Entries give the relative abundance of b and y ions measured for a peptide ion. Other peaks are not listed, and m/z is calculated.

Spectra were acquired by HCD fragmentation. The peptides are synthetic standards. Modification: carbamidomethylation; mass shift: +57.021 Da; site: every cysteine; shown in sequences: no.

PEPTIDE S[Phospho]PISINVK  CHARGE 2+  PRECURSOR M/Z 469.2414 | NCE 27
147.11  10% y1
246.18  3% y2
265.06  1% b2
360.22  7% y3
378.14  6% b3
385.74  58% y7^2+
473.31  9% y4
560.34  100% y5
673.42  38% y6
770.48  11% y7

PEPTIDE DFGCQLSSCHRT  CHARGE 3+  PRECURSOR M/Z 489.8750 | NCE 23
120.07  3% y1
263.10  9% b2
320.12  1% b3
374.16  2% y6^2+
430.71  3% y7^2+
494.74  5% y8^2+
574.75  9% y9^2+
603.26  100% y10^2+
660.29  2% y5
747.32  3% y6
860.40  1% y7

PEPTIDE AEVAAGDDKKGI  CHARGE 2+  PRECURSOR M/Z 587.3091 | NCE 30
189.12  7% y2
201.09  100% b2
300.16  93% b3
317.22  19% y3
371.19  41% b4
402.22  15% y8^2+
437.74  37% y9^2+
442.23  11% b5
445.31  15% y4
487.27  85% y10^2+
551.79  19% y11^2+
675.37  15% y6
732.39  70% y7
803.43  74% y8
874.46  89% y9
973.53  22% y10

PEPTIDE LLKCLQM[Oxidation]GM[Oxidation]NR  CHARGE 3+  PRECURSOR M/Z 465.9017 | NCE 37
175.12  45% y1
227.18  25% b2
247.11  3% y4^2+
289.16  34% y2
314.70  1% b5^2+
355.27  3% b3
384.66  1% y6^2+
436.20  15% y3
493.22  100% y4
515.30  44% b4
554.27  13% b9^2+
585.26  21% y9^2+
628.39  10% b5
640.25  18% y5
641.81  4% y10^2+
756.44  4% b6
768.31  20% y6
881.40  14% y7
1041.43  17% y8

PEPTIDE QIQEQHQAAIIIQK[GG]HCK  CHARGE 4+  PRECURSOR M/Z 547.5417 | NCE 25
147.11  11% y1
242.15  14% b2
307.14  13% y2
444.20  9% y3
446.72  16% b7^2+
464.25  13% y6^2+
520.79  17% y7^2+
520.95  29% y12^3+
563.64  26% y13^3+
577.33  30% y8^2+
606.65  78% y14^3+
612.85  28% y9^2+
648.37  37% y10^2+
649.34  100% y15^3+
686.34  26% y4
687.03  19% y16^3+
712.40  26% y11^2+
780.92  12% y12^2+
814.40  23% y5
927.48  19% y6

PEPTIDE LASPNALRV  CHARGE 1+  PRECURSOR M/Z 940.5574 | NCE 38
185.13  100% b2
272.16  73% b3
274.19  54% y2
387.27  27% y3
458.31  41% y4
483.26  68% b5
554.29  100% b6
667.38  24% b7
669.40  81% y6
756.44  19% y7
823.48  76% b8

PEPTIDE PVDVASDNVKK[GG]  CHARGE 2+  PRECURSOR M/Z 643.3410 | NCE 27
197.13  42% b2
261.16  26% y1
312.16  70% b3
389.25  29% y2
411.22  41% b4
482.26  25% b5
488.32  6% y3
545.28  3% y9^2+
569.29  5% b6
594.81  4% y10^2+
602.36  15% y4
684.32  7% b7
717.39  16% y5
798.36  6% b8
804.42  68% y6
875.46  93% y7
897.43  10% b9
974.53  30% y8
1025.53  8% b10
1089.55  100% y9
1188.62  15% y10

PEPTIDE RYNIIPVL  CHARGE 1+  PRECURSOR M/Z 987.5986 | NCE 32
320.17  16% b2
328.22  52% y3
434.21  23% b3
441.31  16% y4
547.30  59% b4
660.38  100% b5
856.50  43% b7